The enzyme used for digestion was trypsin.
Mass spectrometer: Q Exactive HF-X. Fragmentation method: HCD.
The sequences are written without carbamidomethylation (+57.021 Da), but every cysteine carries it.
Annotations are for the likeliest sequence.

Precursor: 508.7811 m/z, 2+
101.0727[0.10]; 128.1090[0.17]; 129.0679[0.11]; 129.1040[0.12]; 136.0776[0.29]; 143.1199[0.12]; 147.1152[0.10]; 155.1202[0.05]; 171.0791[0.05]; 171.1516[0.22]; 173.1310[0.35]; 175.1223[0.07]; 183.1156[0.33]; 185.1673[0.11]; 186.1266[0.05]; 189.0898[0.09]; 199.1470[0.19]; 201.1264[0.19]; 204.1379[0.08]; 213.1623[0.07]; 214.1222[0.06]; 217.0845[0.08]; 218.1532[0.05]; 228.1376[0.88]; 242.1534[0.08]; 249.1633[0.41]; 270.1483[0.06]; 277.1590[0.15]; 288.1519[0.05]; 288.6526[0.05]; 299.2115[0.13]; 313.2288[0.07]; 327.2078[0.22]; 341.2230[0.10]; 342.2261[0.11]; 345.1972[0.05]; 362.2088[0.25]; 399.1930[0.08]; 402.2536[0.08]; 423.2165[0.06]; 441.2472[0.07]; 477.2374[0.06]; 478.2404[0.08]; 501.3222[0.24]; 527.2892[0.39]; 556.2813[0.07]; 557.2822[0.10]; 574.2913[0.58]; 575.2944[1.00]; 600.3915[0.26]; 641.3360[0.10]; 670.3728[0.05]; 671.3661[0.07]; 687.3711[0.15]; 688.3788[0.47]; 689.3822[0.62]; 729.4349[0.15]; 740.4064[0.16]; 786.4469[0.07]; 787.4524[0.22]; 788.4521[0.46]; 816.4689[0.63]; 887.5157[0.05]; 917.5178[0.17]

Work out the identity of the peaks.
147.1152 y1+ +K
218.1532 y2+ +A
527.2892 y5+ +PPD
641.3360 y6+ +N
740.4064 y7+ +V
277.1590 b2+ +YI
129.1040 y1-H2O+
201.1264 y2-NH3+
249.1633 a2+
136.0776 imm Y

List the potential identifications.
YIVNPPDAK
Conf.: very high, 99%

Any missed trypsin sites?
None present.

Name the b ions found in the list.
b2.

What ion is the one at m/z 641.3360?
Assignment for m/z 641.3360: y6+, i.e. the last 6 residues (NPPDAK), charge 1+.